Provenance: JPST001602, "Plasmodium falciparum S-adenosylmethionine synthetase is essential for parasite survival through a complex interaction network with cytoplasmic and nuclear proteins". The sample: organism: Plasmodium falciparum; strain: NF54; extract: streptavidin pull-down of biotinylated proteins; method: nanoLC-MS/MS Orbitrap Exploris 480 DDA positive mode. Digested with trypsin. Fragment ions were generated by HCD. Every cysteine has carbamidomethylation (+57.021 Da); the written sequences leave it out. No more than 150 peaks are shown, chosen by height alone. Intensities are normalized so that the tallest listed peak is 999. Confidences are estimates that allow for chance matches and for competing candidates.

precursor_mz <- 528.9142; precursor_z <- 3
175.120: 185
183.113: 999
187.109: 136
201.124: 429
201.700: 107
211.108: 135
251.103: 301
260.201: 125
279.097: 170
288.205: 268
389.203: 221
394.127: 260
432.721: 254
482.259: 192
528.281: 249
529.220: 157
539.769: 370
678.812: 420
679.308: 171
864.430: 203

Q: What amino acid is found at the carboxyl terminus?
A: K, lysine.

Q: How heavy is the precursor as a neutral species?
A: From (m/z − 1.00728) × 3 we get 1583.721 Da.

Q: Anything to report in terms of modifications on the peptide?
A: No, nothing to report.

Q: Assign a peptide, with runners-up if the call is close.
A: EVDYDVSHENHLK, near certain, 99%

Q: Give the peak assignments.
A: [(187.109, "VS internal"), (201.124, "a2"), (211.108, "b2-18"), (251.103, "DY-28 internal"), (260.201, "y2"), (279.097, "DY internal"), (389.203, "y6^2"), (394.127, "DYD internal"), (432.721, "y7^2"), (482.259, "y8^2"), (539.769, "y9^2"), (678.812, "y11^2"), (679.308, "y11^2 iso1"), (864.430, "y7")]

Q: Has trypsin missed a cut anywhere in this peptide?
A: There are none.

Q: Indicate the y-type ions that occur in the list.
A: y2, y6, y7, y8, y9 and y11.